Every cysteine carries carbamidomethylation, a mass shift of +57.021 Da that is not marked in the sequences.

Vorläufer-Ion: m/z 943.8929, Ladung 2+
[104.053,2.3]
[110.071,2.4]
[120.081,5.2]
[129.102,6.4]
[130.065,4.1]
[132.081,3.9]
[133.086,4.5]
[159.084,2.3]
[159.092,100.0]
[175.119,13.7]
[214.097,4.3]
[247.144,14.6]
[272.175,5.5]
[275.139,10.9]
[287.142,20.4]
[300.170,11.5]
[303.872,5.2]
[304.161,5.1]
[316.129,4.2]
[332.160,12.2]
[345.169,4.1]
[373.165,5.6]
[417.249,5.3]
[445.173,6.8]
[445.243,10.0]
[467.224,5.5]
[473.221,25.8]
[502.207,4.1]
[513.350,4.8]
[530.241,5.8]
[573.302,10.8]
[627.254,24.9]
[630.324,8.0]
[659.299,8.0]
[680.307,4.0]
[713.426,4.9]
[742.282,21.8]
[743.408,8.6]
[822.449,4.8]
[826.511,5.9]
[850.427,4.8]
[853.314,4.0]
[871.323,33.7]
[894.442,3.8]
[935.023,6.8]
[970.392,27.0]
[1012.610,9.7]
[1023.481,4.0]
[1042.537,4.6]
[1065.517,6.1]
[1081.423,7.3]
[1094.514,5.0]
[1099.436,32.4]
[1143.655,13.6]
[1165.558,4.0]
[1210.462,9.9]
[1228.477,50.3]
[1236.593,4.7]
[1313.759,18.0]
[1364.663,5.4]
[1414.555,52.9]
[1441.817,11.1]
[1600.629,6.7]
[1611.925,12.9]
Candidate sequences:
* [Acetyl]-MLWWEEVEDCYER, firm, 99%
Modified residues: acetylation on the N-terminus; Formula: C84H115N19O27S2; Calculated monoisotopic mass: 1885.7651 Da; Precursor mass error: +3.2 ppm; Intensity explained: 65%; Protein match: Dystrophin (DMD, P11532); Protein positions: 1-13; Order not shown by the fragments: M1-L2
Assignments: 175.119 y1, 304.161 y2, 467.224 y3, 627.254 y4, 742.282 y5, 871.323 y6, 970.392 y7, 1099.436 y8, 1228.477 y9, 1414.555 y10, 1600.629 y11, 287.142 b2, 473.221 b3, 659.299 b4, 853.314 y6-H2O, 1081.423 y8-H2O, 1210.462 y9-H2O, 272.175 int. LW-CO, 300.170 int. LW, 316.129 int. WE, 345.169 int. WW-CO, 373.165 int. WW, 445.173 int. WEE, 502.207 int. WWE, 104.053 immonium M, 159.092 immonium W

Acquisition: Sample organism: Homo sapiens. Recorded for this sample: material: right atrium biopsy; clinical group: mitral valve regurgitation; fraction: 7. Proteolysis was carried out with trypsin. Spectra from Q Exactive, fragmentation method HCD.